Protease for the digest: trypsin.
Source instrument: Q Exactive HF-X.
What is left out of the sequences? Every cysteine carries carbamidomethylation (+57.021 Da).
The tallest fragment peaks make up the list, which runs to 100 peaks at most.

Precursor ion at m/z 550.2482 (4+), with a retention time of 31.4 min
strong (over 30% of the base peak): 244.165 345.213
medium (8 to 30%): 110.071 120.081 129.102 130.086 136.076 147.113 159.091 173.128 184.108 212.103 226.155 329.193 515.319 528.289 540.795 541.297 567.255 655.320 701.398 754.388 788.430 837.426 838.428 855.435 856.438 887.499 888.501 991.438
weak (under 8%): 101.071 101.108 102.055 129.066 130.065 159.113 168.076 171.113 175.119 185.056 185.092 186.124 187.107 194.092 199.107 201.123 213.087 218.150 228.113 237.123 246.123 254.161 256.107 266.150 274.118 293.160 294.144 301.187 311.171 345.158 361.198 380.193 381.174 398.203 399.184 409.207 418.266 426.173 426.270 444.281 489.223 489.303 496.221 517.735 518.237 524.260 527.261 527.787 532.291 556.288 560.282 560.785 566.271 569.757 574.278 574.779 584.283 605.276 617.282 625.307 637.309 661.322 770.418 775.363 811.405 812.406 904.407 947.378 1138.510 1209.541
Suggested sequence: LSDNHSATYAFSENHYWR
Estimated probability: 0.99
PTMs: none
Chemical formula: C98H132N28O31
Monoisotopic mass: 2196.9613 Da
Precursor mass error: +1.1 ppm
Matched intensity: 17%
Backbone bonds with an ion: 11 of 17
Residues the ladder does not order: L1-S2, D3-H5, S6-Y9
What each peak is: 102.055 (immonium E), 110.071 (immonium H), 120.081 (immonium F), 136.076 (immonium Y), 159.091 (immonium W), 173.128 (a2), 175.119 (y1), 201.123 (b2), 361.198 (y2), 496.221 (y7^2), 524.260 (y3), 567.255 (b5), 569.757 (y8^2), 605.276 (y9^2), 661.322 (y4), 775.363 (y5), 904.407 (y6), 991.438 (y7), 1138.510 (y8), 1209.541 (y9)